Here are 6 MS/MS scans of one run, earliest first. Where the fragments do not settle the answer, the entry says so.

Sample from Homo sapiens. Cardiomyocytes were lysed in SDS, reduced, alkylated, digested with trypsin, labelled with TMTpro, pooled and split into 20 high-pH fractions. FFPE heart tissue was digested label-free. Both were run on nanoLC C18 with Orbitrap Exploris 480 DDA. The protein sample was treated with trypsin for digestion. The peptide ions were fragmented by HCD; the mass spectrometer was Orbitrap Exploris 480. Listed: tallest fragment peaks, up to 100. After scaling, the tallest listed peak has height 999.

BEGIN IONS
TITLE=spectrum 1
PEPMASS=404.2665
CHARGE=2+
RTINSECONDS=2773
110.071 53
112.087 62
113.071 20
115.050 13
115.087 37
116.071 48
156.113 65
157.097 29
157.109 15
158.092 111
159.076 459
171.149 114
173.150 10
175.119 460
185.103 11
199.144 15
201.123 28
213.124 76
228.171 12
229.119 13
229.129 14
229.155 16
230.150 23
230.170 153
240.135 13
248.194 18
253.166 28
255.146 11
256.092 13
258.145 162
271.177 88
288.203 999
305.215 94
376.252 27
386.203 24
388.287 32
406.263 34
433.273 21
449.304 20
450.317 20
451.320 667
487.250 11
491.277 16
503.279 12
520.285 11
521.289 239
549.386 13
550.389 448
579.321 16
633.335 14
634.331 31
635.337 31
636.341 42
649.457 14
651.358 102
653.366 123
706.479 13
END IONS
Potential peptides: unknown

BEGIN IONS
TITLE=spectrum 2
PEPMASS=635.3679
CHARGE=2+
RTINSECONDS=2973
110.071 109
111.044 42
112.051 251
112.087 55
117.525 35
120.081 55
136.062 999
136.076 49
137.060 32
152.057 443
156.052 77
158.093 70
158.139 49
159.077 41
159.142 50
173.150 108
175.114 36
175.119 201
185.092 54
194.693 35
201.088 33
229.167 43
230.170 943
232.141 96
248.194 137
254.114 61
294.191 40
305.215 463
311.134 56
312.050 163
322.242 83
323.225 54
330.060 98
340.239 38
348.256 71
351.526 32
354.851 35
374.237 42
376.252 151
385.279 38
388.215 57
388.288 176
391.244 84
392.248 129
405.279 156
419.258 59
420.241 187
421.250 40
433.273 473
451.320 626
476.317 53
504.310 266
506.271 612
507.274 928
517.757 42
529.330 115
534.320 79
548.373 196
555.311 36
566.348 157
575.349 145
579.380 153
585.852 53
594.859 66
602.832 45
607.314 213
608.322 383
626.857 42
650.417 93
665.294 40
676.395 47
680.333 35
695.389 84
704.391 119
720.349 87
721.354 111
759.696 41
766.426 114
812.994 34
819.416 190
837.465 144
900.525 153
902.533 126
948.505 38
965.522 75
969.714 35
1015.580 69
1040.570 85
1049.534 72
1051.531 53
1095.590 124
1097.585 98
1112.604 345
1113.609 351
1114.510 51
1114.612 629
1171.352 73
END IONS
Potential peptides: no peptide assigned

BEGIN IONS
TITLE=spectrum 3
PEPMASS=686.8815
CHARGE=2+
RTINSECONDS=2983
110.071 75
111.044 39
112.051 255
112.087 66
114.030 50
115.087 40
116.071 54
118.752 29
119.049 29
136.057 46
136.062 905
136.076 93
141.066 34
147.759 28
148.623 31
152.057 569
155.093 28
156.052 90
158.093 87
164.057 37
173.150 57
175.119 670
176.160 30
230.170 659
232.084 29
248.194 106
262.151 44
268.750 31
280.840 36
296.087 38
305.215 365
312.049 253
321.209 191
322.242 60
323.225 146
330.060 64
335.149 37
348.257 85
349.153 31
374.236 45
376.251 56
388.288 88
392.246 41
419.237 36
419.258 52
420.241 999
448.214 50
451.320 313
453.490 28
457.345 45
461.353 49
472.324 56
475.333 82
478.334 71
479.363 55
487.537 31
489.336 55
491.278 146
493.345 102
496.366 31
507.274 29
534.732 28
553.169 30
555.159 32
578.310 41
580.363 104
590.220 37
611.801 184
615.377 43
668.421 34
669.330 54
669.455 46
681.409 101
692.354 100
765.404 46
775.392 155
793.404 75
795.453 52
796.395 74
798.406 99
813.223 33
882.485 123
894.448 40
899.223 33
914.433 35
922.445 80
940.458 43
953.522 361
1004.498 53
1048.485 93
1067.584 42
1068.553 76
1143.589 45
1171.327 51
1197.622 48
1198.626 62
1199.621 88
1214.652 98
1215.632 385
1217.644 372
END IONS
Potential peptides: none found

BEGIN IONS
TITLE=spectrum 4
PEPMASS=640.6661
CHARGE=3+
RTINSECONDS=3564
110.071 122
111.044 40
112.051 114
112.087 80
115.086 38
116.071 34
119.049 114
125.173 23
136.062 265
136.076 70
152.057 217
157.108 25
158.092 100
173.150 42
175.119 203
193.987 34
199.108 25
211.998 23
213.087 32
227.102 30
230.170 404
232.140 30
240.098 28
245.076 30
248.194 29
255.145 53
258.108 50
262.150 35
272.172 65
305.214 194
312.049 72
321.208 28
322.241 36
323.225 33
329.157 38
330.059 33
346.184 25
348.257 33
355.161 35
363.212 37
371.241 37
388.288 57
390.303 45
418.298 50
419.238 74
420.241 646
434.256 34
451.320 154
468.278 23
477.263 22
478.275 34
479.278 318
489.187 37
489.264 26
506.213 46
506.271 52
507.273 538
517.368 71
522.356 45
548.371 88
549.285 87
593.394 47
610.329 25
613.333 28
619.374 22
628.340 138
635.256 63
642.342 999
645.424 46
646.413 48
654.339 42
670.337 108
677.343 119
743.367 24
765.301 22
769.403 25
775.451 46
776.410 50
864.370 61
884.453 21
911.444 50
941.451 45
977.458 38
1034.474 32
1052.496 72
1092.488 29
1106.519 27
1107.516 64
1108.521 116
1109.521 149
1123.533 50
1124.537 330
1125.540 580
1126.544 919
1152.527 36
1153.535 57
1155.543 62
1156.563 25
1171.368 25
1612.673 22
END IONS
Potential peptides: not identified

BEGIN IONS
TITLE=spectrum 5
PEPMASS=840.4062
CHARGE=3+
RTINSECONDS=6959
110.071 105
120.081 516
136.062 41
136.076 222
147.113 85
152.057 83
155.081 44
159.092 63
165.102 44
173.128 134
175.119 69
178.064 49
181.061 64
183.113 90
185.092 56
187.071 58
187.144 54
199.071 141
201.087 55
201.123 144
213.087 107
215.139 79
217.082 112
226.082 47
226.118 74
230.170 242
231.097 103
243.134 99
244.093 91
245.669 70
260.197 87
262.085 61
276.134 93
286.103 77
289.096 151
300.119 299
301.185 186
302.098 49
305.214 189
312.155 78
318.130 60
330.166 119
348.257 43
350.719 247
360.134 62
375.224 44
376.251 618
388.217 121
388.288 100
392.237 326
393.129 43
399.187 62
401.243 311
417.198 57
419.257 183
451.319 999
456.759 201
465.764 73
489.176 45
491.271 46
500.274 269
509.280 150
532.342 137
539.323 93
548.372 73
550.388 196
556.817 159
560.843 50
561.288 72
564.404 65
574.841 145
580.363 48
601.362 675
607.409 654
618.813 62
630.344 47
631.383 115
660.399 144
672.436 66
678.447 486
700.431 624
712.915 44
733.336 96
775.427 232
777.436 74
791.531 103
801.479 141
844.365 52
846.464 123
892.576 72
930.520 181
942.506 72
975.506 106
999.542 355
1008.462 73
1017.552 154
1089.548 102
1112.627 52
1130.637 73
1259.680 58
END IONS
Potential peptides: no confident match
A peptide near this m/z would explain some peaks: [+304.2071]-APQVTESIESSELVTTC[+57.0215]QAETLAGVK[+304.2071] (4+, m/z 839.95): y1+ (451.32) | y2+ (550.39) | b3+ (601.36) | y3+ (607.41) | y4+ (678.45) | b4+ (700.43) | y5+ (791.53) | b5+ (801.48) | y6+ (892.58) | b6+ (930.52) | b7+ (1017.55) | b8+ (1130.64) | b9+ (1259.68)

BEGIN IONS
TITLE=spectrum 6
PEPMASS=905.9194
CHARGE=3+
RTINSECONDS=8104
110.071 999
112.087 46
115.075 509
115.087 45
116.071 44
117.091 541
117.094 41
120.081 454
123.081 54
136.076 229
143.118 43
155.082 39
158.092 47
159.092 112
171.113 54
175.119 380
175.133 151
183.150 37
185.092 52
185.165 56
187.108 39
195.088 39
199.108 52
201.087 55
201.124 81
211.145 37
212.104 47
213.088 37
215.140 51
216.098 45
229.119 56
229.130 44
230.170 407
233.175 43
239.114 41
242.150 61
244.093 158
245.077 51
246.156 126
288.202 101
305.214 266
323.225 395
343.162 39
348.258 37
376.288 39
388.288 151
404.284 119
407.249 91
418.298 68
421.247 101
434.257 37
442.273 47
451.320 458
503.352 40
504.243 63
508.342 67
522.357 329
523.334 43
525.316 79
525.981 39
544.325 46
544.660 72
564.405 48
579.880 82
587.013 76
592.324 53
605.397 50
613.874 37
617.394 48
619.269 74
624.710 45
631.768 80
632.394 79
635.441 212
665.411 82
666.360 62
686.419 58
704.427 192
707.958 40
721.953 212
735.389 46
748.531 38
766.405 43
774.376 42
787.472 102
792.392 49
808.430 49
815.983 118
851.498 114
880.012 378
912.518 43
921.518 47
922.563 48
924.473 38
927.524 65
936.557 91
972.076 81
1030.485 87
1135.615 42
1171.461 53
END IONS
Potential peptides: no peptide assigned